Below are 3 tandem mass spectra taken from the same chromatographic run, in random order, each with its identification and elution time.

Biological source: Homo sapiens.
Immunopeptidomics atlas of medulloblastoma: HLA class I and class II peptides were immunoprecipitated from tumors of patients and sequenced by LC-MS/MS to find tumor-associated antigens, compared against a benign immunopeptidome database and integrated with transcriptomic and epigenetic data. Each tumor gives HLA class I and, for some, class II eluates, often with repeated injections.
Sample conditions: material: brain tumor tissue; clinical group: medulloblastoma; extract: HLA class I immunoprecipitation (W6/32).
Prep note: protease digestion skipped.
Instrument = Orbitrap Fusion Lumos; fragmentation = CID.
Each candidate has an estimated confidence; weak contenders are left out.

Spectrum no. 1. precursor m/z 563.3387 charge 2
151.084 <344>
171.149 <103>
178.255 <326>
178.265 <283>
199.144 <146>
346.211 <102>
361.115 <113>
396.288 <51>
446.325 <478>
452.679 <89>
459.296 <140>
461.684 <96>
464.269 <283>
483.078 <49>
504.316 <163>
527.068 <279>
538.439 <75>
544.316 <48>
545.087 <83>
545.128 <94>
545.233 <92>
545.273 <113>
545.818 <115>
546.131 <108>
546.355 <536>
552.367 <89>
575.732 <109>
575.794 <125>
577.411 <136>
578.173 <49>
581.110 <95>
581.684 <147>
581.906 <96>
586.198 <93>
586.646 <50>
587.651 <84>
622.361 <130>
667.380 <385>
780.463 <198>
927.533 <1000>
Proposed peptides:
- VVFLYPFLK 0.99
Peak identities: 504.316 (y4+), 667.380 (y5+), 780.463 (y6+), 927.533 (y7+), 464.269 (y7++), 199.144 (b2+), 346.211 (b3+), 459.296 (b4+), 622.361 (b5+), 171.149 (a2+)
RT (min): 79.9

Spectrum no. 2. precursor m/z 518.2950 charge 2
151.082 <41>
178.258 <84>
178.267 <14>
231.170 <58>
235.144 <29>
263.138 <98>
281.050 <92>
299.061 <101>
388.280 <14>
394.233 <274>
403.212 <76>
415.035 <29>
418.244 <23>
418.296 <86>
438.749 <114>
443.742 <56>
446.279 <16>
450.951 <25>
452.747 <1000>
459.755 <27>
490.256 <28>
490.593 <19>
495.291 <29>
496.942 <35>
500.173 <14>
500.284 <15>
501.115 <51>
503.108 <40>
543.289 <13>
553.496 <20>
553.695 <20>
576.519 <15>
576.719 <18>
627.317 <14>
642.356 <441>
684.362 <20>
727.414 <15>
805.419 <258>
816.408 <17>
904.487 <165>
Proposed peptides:
- SRVEAVYVL 0.99
Peak identities: 231.170 (y2+), 394.233 (y3+), 543.289 (b5+), 642.356 (b6+), 805.419 (b7+), 403.212 (b7++), 904.487 (b8+), 452.747 (b8++), 443.742 (b8-H2O++), 235.144 (internal VY-CO), 263.138 (internal VY)
RT (min): 51.3

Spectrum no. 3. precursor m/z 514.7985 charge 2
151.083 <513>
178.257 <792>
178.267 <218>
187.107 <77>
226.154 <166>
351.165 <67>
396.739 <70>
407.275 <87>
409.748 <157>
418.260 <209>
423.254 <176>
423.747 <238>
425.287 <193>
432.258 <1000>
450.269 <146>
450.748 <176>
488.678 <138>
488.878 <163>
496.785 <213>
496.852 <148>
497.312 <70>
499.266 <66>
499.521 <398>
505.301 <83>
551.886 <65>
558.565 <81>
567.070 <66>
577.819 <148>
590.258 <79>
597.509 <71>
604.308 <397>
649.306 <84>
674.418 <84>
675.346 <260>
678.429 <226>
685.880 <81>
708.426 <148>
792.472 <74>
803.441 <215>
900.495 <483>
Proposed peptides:
- KPKAPGVGGAF 0.99
Peak identities: 351.165 (y4+), 604.308 (y7+), 675.346 (y8+), 803.441 (y9+), 900.495 (y10+), 450.748 (y10++), 226.154 (b2+), 425.287 (b4+), 678.429 (b7+), 792.472 (b9+), 396.739 (b9++), 432.258 (b10++), 407.275 (b4-H2O+), 423.254 (b10-H2O++), 423.747 (b10-NH3++)
RT (min): 29.9